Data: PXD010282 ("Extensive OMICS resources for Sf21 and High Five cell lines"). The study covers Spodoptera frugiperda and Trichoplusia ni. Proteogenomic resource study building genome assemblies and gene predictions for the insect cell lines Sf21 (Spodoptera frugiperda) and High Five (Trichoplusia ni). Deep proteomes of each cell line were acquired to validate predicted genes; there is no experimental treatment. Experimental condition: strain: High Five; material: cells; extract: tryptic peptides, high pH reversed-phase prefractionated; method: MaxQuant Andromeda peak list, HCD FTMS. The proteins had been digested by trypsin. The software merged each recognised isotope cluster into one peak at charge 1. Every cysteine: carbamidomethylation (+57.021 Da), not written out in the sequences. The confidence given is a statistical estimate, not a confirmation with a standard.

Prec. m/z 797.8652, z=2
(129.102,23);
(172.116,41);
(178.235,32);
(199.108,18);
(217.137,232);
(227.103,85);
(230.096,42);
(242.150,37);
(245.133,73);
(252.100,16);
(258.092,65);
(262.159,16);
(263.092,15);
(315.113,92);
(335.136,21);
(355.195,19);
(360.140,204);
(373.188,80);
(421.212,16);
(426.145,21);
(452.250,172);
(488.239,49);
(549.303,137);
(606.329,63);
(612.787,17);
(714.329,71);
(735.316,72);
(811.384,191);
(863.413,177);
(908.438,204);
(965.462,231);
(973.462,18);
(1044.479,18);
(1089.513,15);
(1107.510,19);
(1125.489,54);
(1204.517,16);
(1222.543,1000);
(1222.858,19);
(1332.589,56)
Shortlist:
- MLQPCGPPPEKPED, confident
Elemental formula: C68H107N17O23S2 | Calculated mass: 1593.7167 Da | Mass error: -0.5 ppm | Cleavages seen: 10 of 13 | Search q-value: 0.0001 | Taxon: Spodoptera frugiperda | Order not fixed by the main ion series: M1-L2, P9-E10, E13-D14
Fragment matches: [(263.092, "y2"), (360.140, "y3"), (488.239, "y4"), (714.329, "y6"), (811.384, "y7"), (908.438, "y8"), (965.462, "y9"), (1125.489, "y10"), (1222.543, "y11"), (245.133, "b2"), (373.188, "b3"), (1107.510, "b10"), (1204.517, "y11-H2O"), (1332.589, "y12-H2O"), (217.137, "a2"), (199.108, "internal PE-CO"), (227.103, "internal PE"), (230.096, "internal PC-CO"), (242.150, "internal LQ"), (258.092, "internal PC"), (315.113, "internal PCG"), (355.195, "internal PEK"), (421.212, "internal PPPE"), (452.250, "internal PPEK"), (549.303, "internal PPPEK")]